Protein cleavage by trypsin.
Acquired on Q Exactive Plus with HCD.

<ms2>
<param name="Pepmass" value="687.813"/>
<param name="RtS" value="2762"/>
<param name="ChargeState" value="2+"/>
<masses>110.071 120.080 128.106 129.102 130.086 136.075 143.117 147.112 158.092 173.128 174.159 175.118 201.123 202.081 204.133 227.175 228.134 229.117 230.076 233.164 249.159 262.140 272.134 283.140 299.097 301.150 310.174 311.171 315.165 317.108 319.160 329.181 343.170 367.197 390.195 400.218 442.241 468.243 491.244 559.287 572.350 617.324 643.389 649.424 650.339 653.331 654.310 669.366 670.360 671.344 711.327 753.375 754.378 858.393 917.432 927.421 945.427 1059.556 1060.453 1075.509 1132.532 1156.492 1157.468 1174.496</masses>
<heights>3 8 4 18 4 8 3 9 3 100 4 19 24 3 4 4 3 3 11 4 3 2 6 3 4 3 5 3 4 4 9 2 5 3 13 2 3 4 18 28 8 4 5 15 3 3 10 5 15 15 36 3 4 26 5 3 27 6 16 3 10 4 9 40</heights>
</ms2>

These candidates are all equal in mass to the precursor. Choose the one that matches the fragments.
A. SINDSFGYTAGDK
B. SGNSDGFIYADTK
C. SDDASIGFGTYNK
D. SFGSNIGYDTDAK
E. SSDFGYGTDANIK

A.

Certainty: high, 99%
Marked peaks:
ion	m/z
a(2)	173.128
y(11)	1174.496
y(7)	711.327
y(9)	945.427
y(8)	858.393
b(2)	201.123
y(5)	491.244
y(1)-H2O	129.102
y(10)	1060.453
y(4)	390.195
internal-ND	230.076
y(6)	654.310
y(3)	319.160
y(11)-NH3	1157.468
y(1)	147.112
imm(F)	120.080
imm(Y)	136.075
internal-NDS-H2O	299.097
internal-NDS	317.108
y(11)-H2O	1156.492
b(3)	315.165
y(1)-NH3	130.086
internal-IN	228.134
internal-ND-CO	202.081
y(3)-H2O	301.150
y(9)-H2O	927.421
y(2)	262.140